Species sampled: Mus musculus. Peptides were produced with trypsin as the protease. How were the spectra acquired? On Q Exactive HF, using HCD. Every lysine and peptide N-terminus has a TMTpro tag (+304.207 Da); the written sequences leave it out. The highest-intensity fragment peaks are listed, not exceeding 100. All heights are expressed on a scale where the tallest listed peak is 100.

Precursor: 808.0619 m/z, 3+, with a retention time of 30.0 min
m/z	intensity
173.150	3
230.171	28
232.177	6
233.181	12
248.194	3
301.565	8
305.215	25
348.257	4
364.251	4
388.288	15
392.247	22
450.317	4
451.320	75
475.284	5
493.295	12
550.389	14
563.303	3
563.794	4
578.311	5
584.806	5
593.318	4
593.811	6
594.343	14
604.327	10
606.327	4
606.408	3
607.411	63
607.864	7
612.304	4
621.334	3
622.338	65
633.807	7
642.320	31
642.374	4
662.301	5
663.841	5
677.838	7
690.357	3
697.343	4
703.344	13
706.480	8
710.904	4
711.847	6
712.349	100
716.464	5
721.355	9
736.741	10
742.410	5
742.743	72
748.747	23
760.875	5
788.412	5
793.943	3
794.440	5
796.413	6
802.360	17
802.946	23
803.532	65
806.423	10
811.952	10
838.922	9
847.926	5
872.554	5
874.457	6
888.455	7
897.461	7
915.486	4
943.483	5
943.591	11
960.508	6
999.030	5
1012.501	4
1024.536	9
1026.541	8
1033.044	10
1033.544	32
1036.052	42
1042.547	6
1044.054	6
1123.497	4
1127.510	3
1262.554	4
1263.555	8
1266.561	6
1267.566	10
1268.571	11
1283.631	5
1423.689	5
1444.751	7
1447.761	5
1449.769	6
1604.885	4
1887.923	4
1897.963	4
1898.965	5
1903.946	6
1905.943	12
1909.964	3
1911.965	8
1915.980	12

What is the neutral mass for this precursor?
That works out to 2421.164 Da: (m/z − 1.00728) × 3.

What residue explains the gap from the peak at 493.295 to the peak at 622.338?
The distance between the peaks is 129.043, which fits the residue mass of glutamate (E), 129.043.

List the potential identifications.
STEPSHS(+79.97)RDAS(+79.97)PVGVK
ID confidence: 98%

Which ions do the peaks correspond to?
451.320 y1, 550.389 y2, 607.411 y3, 706.480 y4, 803.532 y5, 392.247 b1, 493.295 b2, 622.338 b3, 806.423 b5, 943.483 b6, 872.554 y6-H3PO4, 943.591 y7-H3PO4, 1024.536 y7-NH3, 607.864 y9-H3PO4 2+, 475.284 b2-H2O, 604.327 b3-H2O, 788.412 b5-H2O, 1012.501 b7-H3PO4, 584.806 b8-H3PO4 2+, 1283.631 b9-H3PO4, 642.320 b9-H3PO4 2+, 677.838 b10-H3PO4 2+, 364.251 a1, 594.343 a3, 915.486 a6, 305.215 tag ion